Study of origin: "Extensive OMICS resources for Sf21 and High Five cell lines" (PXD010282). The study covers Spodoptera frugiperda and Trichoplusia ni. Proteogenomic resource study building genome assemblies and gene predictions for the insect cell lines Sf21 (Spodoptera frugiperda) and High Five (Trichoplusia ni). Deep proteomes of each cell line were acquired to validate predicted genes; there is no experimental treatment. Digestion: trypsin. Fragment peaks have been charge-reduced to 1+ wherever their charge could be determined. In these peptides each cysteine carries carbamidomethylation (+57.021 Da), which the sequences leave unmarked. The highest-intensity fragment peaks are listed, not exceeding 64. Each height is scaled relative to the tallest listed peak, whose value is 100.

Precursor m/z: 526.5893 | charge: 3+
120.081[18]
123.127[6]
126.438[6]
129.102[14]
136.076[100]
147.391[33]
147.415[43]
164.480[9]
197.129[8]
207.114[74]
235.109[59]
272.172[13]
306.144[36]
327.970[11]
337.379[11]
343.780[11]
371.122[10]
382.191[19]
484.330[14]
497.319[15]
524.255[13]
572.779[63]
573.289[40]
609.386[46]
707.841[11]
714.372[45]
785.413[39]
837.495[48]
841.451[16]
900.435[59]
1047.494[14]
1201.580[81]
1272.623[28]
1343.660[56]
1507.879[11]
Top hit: YAAAGPFDAGCPKPR
Conf.: high
Alternative assignments: -
Error: +0.3 ppm | Intensity explained: 67% | Protein: Hemolin (LOC113507179, A0A7E5WY89) | Position in protein: 1262-1276 | Organism: Trichoplusia ni
Assigned peaks: 272.172: y2 +PR, 497.319: y4 +PK, 714.372: y6 +GC, 785.413: y7 +A, 900.435: y8 +D, 1047.494: y9 +F, 524.255: y9(2+), 572.779: y10(2+) +P, 1201.580: y11 +G, 1272.623: y12 +A, 1343.660: y13 +A, 707.841: y14(2+) +A, 235.109: b2 +YA, 306.144: b3 +A, 207.114: a2, 120.081: imm. F, 136.076: imm. Y